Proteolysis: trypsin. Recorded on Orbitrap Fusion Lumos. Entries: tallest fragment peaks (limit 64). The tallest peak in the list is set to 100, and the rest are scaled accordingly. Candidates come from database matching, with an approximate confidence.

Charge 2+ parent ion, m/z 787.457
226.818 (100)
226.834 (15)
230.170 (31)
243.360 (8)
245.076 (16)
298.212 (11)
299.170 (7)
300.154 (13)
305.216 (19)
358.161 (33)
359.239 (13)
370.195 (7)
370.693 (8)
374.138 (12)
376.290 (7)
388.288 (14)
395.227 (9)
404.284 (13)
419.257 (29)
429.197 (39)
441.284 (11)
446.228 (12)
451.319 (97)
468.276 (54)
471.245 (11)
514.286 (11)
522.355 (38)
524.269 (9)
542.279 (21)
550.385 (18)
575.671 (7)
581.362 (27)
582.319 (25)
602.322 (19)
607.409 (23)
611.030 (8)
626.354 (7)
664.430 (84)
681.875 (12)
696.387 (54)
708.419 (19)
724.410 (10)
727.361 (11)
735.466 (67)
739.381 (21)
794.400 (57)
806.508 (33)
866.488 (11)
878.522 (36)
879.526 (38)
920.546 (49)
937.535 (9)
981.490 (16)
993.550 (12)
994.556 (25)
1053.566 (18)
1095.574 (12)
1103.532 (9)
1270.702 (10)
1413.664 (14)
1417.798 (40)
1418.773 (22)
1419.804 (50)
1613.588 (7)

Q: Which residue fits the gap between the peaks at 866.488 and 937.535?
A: Difference 71.047, in line with alanine (A) (residue mass 71.037).

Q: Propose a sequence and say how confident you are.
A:
  [+304.2071]-YLDGLADAK[+304.2071]: 0.99

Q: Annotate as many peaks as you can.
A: 451.32 [y1] | 522.36 [y2] | 708.42 [y4] | 878.52 [y6] | 993.55 [y7] | 468.28 [b1] | 581.36 [b2] | 696.39 [b3] | 866.49 [b5] | 937.54 [b6] | 300.15 [int(LAD)] | 305.22 [whole tag] | 879.53 [y6+i]
Likely also present: [+304.2071]-NYPDPM[+15.9949]EVLNQHGADALR/3 at m/z 787.39, with 359.24 [y3] | 582.32 [b2] | 602.32 [y6] | 739.38 [y7] | 794.40 [b4]